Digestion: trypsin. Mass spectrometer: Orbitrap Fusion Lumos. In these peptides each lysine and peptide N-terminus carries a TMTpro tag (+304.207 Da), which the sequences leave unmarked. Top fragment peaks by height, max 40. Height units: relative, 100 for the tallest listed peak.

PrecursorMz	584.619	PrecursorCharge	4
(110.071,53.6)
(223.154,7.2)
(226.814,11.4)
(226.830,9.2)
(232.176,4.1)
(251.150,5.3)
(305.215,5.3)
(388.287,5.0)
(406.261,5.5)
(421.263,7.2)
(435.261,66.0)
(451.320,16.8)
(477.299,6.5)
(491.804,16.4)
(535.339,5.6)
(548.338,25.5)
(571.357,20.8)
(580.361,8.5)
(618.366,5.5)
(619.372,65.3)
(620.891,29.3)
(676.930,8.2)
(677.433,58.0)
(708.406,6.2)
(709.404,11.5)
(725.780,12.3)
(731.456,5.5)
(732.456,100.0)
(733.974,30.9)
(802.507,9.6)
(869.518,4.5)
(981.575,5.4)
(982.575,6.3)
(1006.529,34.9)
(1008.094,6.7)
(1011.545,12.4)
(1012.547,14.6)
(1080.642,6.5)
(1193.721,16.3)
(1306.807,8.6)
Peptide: TAAALHILVKEEK
Chance of being right: 0.99
Other contenders: none
PTMs: only the fixed ones | Calculated mass: 2334.4457 Da | Cleavages seen: 12 of 12 | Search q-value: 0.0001
Peaks accounted for: imm(H) (110.071), internal LH-CO (223.154), internal LH (251.150), cleaved tag (305.215), b1 (406.261), b6^2 (435.261), y1 (451.320), b2 (477.299), b7^2 (491.804), y8^3 (535.339), b3 (548.338), y4^2 (571.357), y2 (580.361), b4 (619.372), y5^2 (620.891), y6^2 (677.433), y3 (709.404), b5 (732.456), y7^2 (733.974), y8^2 (802.507), b6 (869.518)